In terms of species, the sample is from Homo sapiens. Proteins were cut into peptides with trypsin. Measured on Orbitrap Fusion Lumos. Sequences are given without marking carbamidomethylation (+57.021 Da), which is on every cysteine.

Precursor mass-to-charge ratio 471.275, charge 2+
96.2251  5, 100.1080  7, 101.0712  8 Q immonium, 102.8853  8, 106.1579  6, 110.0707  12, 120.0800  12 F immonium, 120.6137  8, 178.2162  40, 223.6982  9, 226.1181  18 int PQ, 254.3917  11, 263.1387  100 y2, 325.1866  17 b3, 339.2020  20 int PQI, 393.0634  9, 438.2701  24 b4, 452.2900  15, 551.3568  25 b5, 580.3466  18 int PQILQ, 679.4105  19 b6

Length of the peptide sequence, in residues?
Length: 8 residues.

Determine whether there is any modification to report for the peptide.
Negative.

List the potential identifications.
VPQILQPF
Match confidence: highly likely
Not ruled out: none found